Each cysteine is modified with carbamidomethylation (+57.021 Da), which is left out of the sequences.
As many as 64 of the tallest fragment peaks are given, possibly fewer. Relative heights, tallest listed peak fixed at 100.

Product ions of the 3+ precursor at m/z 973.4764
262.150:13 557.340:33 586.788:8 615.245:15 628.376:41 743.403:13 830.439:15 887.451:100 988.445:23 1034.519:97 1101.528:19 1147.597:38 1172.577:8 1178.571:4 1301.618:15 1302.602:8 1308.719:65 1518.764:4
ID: EAYHNPYLLAEVDQQLFGSDAPVVSR - strong
Mods: none
Molecular formula: C131H196N34O42
Bonds covered: 14 of 25
Protein match: tRNA-dihydrouridine(20/20a) synthase (dusA, Q88KX0)
Position in protein: 242-267
Protein's organism: Pseudomonas putida
Observed mass: 2917.407 Da
Annotated peaks: 262.150 y2 | 557.340 y5 | 586.788 b10++ | 615.245 b5 | 628.376 y6 | 743.403 y7 | 830.439 y8 | 887.451 y9 | 988.445 b8 | 1034.519 y10 | 1101.528 b9 | 1147.597 y11 | 1172.577 b10 | 1301.618 b11 | 1518.764 y14

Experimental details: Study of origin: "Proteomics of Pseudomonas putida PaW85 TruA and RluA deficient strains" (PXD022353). Sample species: Pseudomonas putida KT2440. The peptides result from digestion with trypsin. Data acquired on LTQ Orbitrap XL.